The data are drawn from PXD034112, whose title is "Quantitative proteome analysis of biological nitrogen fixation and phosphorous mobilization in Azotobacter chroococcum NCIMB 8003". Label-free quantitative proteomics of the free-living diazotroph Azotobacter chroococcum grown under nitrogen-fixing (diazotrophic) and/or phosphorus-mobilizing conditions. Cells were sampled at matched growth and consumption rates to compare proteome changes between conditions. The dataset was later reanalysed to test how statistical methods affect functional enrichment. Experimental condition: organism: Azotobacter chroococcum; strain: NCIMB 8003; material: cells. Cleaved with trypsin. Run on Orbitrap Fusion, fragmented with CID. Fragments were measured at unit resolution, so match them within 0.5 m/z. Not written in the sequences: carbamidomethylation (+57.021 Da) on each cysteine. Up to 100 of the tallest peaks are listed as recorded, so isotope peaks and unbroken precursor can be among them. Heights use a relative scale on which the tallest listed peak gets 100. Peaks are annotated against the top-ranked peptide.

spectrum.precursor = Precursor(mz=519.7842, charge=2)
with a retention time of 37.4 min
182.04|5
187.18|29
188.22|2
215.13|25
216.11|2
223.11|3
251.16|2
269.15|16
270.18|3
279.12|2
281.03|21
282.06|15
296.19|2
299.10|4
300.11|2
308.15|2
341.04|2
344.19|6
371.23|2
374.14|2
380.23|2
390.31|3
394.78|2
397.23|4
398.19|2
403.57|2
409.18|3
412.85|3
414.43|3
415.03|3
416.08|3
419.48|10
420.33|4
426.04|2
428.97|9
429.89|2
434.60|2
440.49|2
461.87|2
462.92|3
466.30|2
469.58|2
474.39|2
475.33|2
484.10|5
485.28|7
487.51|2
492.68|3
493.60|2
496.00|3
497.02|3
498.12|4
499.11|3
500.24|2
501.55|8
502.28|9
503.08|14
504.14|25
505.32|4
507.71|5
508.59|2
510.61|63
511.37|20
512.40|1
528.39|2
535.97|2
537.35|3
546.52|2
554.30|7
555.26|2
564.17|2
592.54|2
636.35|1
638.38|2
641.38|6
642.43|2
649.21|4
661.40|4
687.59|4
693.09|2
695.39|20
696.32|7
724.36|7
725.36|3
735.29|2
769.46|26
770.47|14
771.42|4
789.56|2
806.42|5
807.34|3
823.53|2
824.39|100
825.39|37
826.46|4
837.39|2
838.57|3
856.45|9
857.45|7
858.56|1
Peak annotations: 390.31: y4 | 537.35: y5 +F | 269.15: y5++ | 638.38: y6 +T | 695.39: y7 +G | 824.39: y8 +E | 215.13: b2 +TI | 344.19: b3 +E | 502.28: b5 +GT | 649.21: b6 +F | 806.42: y8-H2O | 187.18: a2 | 510.61: precursor-H2O++ | 696.32: y7 isotope | 825.39: y8 isotope
Call: TIEGTFTAAK
Est. probability: 0.99
Mods: none
Formula: C46H75N11O16
Calculated mass: 1037.5393 Da
Share of listed intensity explained: 46%
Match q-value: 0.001